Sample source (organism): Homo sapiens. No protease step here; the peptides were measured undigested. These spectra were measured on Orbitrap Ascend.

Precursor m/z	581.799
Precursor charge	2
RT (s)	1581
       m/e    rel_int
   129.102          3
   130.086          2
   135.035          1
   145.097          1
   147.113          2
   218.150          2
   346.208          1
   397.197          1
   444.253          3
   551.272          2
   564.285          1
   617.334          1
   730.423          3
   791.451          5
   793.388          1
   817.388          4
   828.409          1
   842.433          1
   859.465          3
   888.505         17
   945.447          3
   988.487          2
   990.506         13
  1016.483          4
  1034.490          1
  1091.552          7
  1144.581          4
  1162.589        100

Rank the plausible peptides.
ATMELRDQAK
Probability: 99%

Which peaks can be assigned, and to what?
147.113 [y1], 218.150 [y2], 346.208 [y3], 617.334 [y5], 730.423 [y6], 859.465 [y7], 990.506 [y8], 1091.552 [y9], 817.388 [b7], 945.447 [b8], 1016.483 [b9], 129.102 [y1-H2O], 130.086 [y1-NH3], 842.433 [y7-NH3], 145.097 [a2], 988.487 [a9], 1162.589 [prec]

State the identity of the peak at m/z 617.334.
mz=617.334; ion=y5; description=the last 5 residues (RDQAK), charge 1+

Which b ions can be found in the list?
b7, b8 and b9.